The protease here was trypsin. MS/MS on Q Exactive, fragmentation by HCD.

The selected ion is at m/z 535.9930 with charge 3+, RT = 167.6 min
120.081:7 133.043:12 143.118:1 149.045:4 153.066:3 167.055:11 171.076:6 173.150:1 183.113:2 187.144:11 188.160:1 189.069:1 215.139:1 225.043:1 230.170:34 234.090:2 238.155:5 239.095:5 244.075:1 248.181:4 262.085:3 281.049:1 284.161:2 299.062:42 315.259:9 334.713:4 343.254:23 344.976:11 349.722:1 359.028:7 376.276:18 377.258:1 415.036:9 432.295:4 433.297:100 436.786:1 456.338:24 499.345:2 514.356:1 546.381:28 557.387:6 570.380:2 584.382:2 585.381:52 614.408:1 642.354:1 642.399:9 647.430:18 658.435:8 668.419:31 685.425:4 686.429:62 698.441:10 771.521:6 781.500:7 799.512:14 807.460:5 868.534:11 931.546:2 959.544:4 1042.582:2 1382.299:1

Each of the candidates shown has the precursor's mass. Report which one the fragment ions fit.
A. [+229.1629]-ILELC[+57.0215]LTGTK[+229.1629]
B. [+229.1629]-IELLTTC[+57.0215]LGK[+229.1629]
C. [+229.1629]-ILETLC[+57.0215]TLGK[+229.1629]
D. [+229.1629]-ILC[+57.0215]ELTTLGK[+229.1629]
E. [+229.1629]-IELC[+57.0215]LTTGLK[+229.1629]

Option C. Compare the matched b and y ions: 4 for A, 7 for B, 11 for C, 7 for D and 6 for E.

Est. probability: 99%
Matched peaks:
y1: 376.276
y2: 433.297
y3: 546.381
y4: 647.430
y5: 807.460
b1: 343.254
b2: 456.338
b3: 585.381
b4: 686.429
b5: 799.512
b6: 959.544
b4-H2O: 668.419
b5-H2O: 781.500
b7-H2O: 1042.582
a1: 315.259
a3: 557.387
a4: 658.435
a5: 771.521
a6: 931.546
TL-CO internal: 187.144
TL internal: 215.139
C[+57.0215]T-CO internal: 234.090
C[+57.0215]T-H2O internal: 244.075
C[+57.0215]T internal: 262.085
imm(C(cam)): 133.043
whole tag: 230.170